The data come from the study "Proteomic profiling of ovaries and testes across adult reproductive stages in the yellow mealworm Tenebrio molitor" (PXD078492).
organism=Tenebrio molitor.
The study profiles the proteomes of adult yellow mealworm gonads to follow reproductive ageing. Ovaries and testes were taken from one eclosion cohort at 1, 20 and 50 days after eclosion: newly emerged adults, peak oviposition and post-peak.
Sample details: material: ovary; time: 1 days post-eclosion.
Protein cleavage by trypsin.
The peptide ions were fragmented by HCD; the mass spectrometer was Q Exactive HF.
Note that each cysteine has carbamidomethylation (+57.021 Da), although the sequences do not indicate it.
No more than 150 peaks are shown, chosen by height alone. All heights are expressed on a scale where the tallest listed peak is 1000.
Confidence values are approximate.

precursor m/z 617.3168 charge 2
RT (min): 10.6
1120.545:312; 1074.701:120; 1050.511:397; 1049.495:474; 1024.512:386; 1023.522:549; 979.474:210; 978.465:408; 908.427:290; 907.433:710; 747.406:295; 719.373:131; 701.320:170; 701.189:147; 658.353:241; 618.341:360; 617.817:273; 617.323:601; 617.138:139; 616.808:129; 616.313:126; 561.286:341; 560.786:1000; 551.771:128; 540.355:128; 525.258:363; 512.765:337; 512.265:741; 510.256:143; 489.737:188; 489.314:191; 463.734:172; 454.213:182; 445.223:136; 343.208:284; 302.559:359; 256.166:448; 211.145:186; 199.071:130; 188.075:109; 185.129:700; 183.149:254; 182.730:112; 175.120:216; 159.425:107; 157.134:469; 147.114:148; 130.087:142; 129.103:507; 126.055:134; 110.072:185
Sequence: IAAACEESVRK
Confidence: 99%
Precursor mass error: +0.6 ppm
Share of listed intensity explained: 51%
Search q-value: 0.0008
Measured neutral mass: 1232.619 Da
Stretches of unproven order: S8-R10
Peak assignments: y10++ 560.79, y7 907.43, b2 185.13, y1-H2O 129.10, y9 1049.50, a2 157.13, b3 256.17, y8 978.47, y9++ 525.26, y10++ isotope 561.29, y10 1120.55, y6 747.41, int SVR 343.21, y8 isotope 979.47, y4 489.31, y8++ 489.74, y7++ 454.21, y1 147.11, y1-NH3 130.09, y7-H2O++ 445.22, y10-H2O++ 551.77